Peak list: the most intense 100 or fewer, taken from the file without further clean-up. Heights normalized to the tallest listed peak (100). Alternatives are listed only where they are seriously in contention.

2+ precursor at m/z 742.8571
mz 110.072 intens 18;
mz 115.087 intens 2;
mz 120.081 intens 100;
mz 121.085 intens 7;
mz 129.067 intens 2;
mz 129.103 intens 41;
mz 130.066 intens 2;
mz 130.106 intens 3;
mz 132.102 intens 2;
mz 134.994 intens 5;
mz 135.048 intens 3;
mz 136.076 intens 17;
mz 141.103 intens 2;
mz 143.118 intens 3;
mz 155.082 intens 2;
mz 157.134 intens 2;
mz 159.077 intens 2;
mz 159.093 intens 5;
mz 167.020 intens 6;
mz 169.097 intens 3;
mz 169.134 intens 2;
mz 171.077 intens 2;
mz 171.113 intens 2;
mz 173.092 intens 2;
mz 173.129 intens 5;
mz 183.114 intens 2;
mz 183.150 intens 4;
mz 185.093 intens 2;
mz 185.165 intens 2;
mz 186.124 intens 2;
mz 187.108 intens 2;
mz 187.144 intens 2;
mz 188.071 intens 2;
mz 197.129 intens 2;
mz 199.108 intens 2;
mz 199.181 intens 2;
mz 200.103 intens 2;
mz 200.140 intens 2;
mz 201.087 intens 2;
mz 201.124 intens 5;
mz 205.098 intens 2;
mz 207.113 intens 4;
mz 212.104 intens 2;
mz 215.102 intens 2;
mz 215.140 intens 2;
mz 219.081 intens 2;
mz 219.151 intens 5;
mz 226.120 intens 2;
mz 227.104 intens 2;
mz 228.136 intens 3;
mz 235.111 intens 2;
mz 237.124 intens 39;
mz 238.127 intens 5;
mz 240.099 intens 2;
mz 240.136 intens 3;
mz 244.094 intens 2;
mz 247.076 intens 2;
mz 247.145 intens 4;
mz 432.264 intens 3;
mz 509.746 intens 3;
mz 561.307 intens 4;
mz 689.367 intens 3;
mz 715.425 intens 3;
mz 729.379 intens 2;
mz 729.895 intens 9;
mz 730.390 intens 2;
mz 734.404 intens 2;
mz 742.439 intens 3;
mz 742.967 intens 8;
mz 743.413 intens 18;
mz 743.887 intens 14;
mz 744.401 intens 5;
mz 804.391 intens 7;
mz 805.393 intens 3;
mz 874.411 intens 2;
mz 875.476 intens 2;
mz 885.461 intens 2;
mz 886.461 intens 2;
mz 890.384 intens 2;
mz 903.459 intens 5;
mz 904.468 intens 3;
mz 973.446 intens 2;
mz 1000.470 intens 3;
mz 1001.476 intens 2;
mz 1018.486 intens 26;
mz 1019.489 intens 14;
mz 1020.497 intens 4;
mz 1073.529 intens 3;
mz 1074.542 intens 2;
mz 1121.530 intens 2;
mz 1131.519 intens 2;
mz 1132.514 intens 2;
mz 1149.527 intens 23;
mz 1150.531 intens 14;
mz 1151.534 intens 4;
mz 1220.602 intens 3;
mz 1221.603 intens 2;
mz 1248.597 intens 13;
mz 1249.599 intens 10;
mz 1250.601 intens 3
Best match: KFGVEQDVDMVFA
Probability correct: 0.99
Could also be: none
Modified residues: none
Formula: C67H101N15O21S
Precursor mass error: -1.4 ppm
Explained intensity: 55%
Bonds covered: 8 of 12
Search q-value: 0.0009
Protein: Pyruvate kinase PKM (PKM, P14618)
Protein positions: 230-242
Neutral mass: 1483.700 Da
Residues the ladder does not order: K1-V4, F12-A13
Peak annotations:
- Imm-F, 120.081
- Imm-F iso1, 121.085
- internal DV-28, 187.108
- internal FG, 205.098
- internal DV, 215.102
- internal DM-28, 219.081
- internal VF-28, 219.151
- y2, 237.124
- y2 iso1, 238.127
- internal QD, 244.094
- internal DM, 247.076
- internal VF, 247.145
- b4, 432.264
- b9^2+, 509.746
- b5, 561.307
- b6, 689.367
- b7, 804.391
- b7 iso1, 805.393
- b8, 903.459
- b8 iso1, 904.468
- b9-18, 1000.470
- b9-18 iso1, 1001.476
- b9, 1018.486
- b9 iso1, 1019.489
- b9 iso2, 1020.497
- a10, 1121.530
- b10-18, 1131.519
- b10-18 iso1, 1132.514
- b10, 1149.527
- b10 iso1, 1150.531
- b10 iso2, 1151.534
- a11, 1220.602
- a11 iso1, 1221.603
- b11, 1248.597
- b11 iso1, 1249.599
- b11 iso2, 1250.601

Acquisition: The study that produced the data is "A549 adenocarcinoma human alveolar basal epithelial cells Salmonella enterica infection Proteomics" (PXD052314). Species listed for the study: Escherichia coli and Homo sapiens. Sample details: strain: A549; material: cells. Take into account that no protease digestion was applied to these peptides. Peptides were fragmented with HCD and the spectra were recorded on Orbitrap Exploris 480.